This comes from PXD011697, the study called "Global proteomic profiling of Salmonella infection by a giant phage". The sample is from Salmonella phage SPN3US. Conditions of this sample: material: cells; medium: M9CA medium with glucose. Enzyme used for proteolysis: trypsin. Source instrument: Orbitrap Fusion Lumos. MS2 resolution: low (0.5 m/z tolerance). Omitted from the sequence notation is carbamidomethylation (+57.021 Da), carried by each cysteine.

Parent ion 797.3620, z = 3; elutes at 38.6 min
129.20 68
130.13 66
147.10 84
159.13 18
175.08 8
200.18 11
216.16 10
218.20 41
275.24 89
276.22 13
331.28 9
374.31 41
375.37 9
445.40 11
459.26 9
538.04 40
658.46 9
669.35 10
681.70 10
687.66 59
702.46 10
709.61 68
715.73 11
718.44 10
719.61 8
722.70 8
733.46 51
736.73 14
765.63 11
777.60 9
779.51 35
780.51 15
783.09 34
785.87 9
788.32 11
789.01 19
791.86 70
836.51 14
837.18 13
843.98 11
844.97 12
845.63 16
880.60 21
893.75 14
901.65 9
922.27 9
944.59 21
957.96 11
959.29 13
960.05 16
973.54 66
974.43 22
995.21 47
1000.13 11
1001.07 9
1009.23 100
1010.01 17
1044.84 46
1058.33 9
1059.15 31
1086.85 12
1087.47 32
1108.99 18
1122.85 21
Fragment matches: 129.20 (y1-H2O) | 147.10 (y1) | 159.13 (immonium W) | 200.18 (y2-H2O) | 216.16 (b2) | 218.20 (y2) | 275.24 (y3) | 331.28 (b3) | 374.31 (y4) | 375.37 (y4 M+1) | 445.40 (y5) | 459.26 (b4) | 538.04 (y10++) | 687.66 (y19+++) | 702.46 (b6) | 709.61 (y14++) | 718.44 (y7) | 736.73 (b13++) | 837.18 (b15++) | 844.97 (y16++) | 880.60 (b16++) | 973.54 (b17++ or b8) | 1000.13 (b18-H2O++) | 1009.23 (b18++) | 1087.47 (b20++) | 1122.85 (b21++)
Best candidate: TNDQQDRDGNGDRAESWAVGAK
Assignment confidence: 0.99
Elemental formula: C95H148N34O39 | Calculated mass: 2389.0643 Da | Precursor mass error: -0.1 ppm | Share of listed intensity explained: 54% | Bonds covered: 14 of 21 | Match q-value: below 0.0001 | Order taken from the database: T1-N2, Q5-D6, R7-D8, G9-D12, A14-E15